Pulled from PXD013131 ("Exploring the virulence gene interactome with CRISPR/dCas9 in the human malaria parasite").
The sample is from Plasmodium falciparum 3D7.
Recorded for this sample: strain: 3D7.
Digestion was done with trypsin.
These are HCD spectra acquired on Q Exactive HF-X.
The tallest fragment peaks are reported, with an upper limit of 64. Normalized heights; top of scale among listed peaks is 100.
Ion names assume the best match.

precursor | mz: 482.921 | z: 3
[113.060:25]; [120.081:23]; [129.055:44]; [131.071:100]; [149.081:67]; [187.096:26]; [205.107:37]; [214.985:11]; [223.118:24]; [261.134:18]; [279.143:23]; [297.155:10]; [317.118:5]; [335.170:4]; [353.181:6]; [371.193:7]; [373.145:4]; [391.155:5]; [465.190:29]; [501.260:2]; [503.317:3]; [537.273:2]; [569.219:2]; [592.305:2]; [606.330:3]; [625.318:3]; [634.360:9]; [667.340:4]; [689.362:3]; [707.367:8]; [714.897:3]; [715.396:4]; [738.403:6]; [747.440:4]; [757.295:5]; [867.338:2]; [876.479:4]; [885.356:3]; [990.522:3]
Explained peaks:
- 503.317: y4
- 634.360: y5
- 747.440: y6
- 876.479: y7
- 990.522: y8
- 667.340: y11^2
Call: IVDENEIMDKIK
Assignment confidence: 90%
Modified residues: none
Elemental formula: C62H107N15O22S
Monoisotopic mass: 1445.7436 Da
Explained intensity: 5%
Backbone bonds with an ion: 6 of 11
Source protein: Chromodomain-helicase-DNA-binding protein 1 homolog, putative (PF3D7_1023900, Q8IJG6)
Protein positions: 2979-2990
Measured neutral mass: 1445.741 Da